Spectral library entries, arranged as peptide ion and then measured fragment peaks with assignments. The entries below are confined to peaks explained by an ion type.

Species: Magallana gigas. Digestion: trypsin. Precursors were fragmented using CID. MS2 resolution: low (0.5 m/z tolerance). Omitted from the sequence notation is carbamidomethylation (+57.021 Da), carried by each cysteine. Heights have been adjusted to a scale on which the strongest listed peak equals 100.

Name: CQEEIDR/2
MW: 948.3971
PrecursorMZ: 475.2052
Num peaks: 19
175.14 5 y_1
289.21 8 b_2
290.23 8 y_2
401.27 4 b_3-17
403.35 8 y_3
404.41 1 y_3 13C
418.03 10 b_3
419.05 2 b_3 13C
466.49 100 precursor-18^2
530.17 2 b_4-17
532.28 11 y_4
533.32 3 y_4 13C
547.25 4 b_4
548.24 1 b_4 13C
661.37 30 y_5
662.36 8 y_5 13C
772.38 2 y_6-17
775.42 7 b_6
776.42 3 b_6 13C
Conf.: probable, 95%

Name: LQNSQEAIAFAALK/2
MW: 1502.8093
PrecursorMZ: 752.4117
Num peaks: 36
331.32 3 y_3
356.32 3 b_3
402.32 7 y_4
415.35 2 a_4
443.26 8 b_4
549.37 14 y_5
550.34 3 y_5 13C
571.37 3 b_5
620.41 24 y_6
621.38 9 y_6 13C
683.43 5 b_6-17
695.94 8 y_13^2
700.46 9 b_6
733.51 9 y_7
743.59 100 precursor-18^2
804.49 19 y_8
805.51 5 y_8 13C
867.43 6 b_8-17
868.52 4 b_8-17 13C
884.48 7 b_8
916.53 2 y_9-17
933.54 21 y_9
934.53 7 y_9 13C
955.44 6 b_9
1044.58 16 y_10-17
1045.55 9 y_10-17 13C
1061.54 10 y_10
1062.58 4 y_10 13C
1145.58 3 a_11
1148.63 7 y_11
1149.63 5 y_11 13C
1173.60 3 b_11
1245.68 5 y_12-17
1262.68 37 y_12
1263.67 22 y_12 13C
1357.77 2 b_13
Conf.: secure, 99%

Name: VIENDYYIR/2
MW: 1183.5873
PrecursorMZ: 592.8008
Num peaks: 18
185.19 14 a_2
213.17 18 b_2
288.24 9 y_2
342.36 8 b_3
451.31 17 y_3
543.44 18 y_8^2
571.33 11 b_5
583.55 53 precursor-18^2
614.37 16 y_4
717.40 5 b_6-17
729.49 12 y_5
734.41 6 b_6
843.44 28 y_6
844.46 8 y_6 13C
879.44 10 b_7-18
955.40 5 y_7-17
972.46 100 y_7
973.46 36 y_7 13C
Conf.: secure, 99%